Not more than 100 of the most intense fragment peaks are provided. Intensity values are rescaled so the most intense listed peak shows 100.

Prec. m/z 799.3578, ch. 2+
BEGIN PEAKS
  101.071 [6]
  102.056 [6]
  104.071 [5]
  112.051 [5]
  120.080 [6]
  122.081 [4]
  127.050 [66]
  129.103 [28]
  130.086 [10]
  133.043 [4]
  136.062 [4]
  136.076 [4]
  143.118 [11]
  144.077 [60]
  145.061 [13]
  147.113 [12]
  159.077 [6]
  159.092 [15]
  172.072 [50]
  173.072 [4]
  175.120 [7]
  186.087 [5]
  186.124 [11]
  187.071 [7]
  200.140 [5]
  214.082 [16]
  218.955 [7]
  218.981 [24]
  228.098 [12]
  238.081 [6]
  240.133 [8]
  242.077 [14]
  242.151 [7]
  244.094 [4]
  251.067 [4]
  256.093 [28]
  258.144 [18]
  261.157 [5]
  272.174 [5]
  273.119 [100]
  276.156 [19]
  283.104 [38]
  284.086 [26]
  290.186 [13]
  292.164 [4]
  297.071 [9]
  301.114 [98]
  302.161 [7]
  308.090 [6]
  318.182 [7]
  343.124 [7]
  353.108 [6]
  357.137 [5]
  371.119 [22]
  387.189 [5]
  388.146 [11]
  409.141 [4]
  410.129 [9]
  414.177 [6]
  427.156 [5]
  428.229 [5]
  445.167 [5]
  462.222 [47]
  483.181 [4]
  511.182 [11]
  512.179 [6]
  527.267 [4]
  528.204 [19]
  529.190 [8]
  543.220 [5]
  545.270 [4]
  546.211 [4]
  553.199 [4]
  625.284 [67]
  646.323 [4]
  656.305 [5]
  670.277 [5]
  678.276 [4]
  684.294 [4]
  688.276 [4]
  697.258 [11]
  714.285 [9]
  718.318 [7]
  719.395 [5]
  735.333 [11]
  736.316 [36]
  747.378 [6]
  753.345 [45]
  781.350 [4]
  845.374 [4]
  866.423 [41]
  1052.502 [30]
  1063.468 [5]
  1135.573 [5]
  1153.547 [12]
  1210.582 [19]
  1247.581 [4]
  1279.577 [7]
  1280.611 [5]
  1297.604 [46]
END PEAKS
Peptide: (+57.02)-NESGTWIQYGEEK (weak); NE(+57.02)SGTWIQYGEEK (very weak)
The doubt is over which residue is modified.
Species: Homo sapiens
Neutral mass: 1596.701 Da
Assignments, assuming the first:
147.113	y(1)
276.156	y(2)
462.222	y(4)
625.284	y(5)
753.345	y(6)
866.423	y(7)
1052.502	y(8)
1153.547	y(9)
1210.582	y(10)
1297.604	y(11)
172.072	b(1)
301.114	b(2)
388.146	b(3)
445.167	b(4)
546.211	b(5)
845.374	b(7)
129.103	y(1)-18
130.086	y(1)-17
258.144	y(2)-18
387.189	y(3)-18
735.333	y(6)-18
736.316	y(6)-17
1279.577	y(11)-18
283.104	b(2)-18
284.086	b(2)-17
371.119	b(3)-17
427.156	b(4)-18
528.204	b(5)-18
529.190	b(5)-17
714.285	b(6)-18
144.077	a(1)
273.119	a(2)
127.050	int(SG-18)
145.061	int(SG)
159.077	int(GT)
187.071	int(GE)
242.151	int(IQ)
428.229	int(WIQ)
101.071	imm(Q)
102.056	imm(E)
136.076	imm(Y)
159.092	imm(W)

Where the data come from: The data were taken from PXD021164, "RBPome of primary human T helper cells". Source species: Homo sapiens. Experimental condition: material: CD4+ T helper cells (TH0 culture); treatment: UV crosslinking; extract: oligo-dT RNA interactome capture eluate, RNase treated. The peptides come from proteins digested with trypsin. MS2 spectra: HCD, acquired on Q Exactive HF.